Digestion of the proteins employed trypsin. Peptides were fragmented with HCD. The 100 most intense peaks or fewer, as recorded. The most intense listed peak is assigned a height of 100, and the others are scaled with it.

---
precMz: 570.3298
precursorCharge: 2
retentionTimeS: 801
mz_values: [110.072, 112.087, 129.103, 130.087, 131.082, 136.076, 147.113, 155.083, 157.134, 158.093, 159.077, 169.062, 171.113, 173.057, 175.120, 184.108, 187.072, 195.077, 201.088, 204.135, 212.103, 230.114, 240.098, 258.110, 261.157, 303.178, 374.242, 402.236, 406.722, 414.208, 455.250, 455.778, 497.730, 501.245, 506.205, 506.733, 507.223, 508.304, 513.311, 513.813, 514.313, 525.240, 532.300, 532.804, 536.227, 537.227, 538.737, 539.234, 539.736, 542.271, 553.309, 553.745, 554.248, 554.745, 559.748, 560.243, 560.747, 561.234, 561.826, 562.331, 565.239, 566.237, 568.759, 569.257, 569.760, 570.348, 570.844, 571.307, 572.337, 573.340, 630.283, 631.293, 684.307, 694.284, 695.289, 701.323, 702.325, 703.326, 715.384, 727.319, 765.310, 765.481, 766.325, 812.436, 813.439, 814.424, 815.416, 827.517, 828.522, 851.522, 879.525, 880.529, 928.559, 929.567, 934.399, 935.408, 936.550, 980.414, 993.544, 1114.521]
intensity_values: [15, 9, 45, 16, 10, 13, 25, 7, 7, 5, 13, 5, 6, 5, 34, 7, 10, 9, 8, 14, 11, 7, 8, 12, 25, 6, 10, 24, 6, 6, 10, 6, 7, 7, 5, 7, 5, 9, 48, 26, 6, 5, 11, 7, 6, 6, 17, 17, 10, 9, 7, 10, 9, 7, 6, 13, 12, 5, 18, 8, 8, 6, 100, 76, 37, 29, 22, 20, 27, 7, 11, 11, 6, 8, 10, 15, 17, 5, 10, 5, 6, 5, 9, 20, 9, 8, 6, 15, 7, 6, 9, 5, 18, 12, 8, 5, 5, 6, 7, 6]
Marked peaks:
147.113	y1
204.135	y2
261.157	y3
374.242	y4
827.517	y8
928.559	y9
513.311	y10 2+
212.103	b2
993.544	b10
129.103	y1-H2O
130.087	y1-NH3
455.778	y9-H2O 2+
195.077	b2-NH3
184.108	a2
553.309	internal PTTRP
112.087	immonium R-NH3
513.813	y10 2+ 13C
514.313	y10 2+ 13C2
828.522	y8 13C
929.567	y9 13C
Candidate sequences: {"NPTTRPVLGGK": "99%"}
Modifications: none; Calculated mass: 1138.6459 Da; Explained intensity: 25%; Backbone bonds with an ion: 7 of 10; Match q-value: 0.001; Observed mass: 1138.645 Da; Stretches of unproven order: T4-V7